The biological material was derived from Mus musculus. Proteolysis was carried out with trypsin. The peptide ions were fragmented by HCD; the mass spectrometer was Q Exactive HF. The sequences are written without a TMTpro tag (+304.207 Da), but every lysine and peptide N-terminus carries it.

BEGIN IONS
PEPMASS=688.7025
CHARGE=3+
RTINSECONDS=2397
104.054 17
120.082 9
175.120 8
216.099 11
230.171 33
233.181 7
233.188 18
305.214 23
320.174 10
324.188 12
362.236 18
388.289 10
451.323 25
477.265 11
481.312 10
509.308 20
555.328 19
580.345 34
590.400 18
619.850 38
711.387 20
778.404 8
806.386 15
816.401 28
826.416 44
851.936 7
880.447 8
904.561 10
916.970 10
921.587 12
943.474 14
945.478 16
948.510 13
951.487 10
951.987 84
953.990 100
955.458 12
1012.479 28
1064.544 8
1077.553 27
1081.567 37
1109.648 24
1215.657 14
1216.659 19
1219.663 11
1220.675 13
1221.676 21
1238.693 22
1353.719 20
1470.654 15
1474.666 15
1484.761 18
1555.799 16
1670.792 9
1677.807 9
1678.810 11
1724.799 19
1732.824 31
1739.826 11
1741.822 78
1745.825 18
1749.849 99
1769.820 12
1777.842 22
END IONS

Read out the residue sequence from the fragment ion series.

The precursor m/z of 688.7025 at charge 3+ translates to a neutral mass of 2063.086 Da.

y-ion ladder, read starting at the C-terminus, from H2O plus a proton (19.018):
y1 451.323: +432.305 = K(+304.21)
y? 921.587: +470.264 = a gap of unknown composition
y? 1109.648: +188.061 = a gap that could be G + M, or S + T
y? 1238.693: +129.045 = E
y? 1353.719: +115.026 = D
y? 1484.761: +131.042 = M
y? 1555.799: +71.038 = A
MH+ - last y ion: 508.29 = a gap that could be F + G, after taking off the terminal +304.21

b ladder (N-terminus first), start = proton (1.007):
b1 362.236: +361.229 = G with the terminal +304.21
b2 509.308: +147.072 = F
b3 580.345: +71.037 = A
b4 711.387: +131.042 = M
b5 826.416: +115.029 = D
b6 955.458: +129.042 = E
b7 1012.479: +57.021 = G

Between the cleavages of b 1012.479 and y 921.587, by the precursor mass: 131.03 = M

The steps fix GFAMDEGM[gap 470.264]K, where a mass stands for residues that they leave open.

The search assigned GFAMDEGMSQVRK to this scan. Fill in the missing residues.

470.264: SQVR, 470.260 by calculation
Whole peptide: calculated 2063.079 Da, measured 2063.086.

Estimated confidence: 99%
Peak identities:
826.416 b5
619.850 y8²⁺
580.345 b3
1012.479 b7
451.323 y1
1109.648 y7
305.214 whole tag
1238.693 y8
1221.676 y8-NH3
711.387 b4
1353.719 y9
509.308 b2
555.328 y7²⁺
590.400 y2-NH3
1484.761 y10
362.236 b1
104.054 imm(M)
1555.799 y11
1220.675 y8-H2O
921.587 y5
955.458 b6
904.561 y5-NH3
481.312 a2
120.082 imm(F)
778.404 y11²⁺
851.936 y12²⁺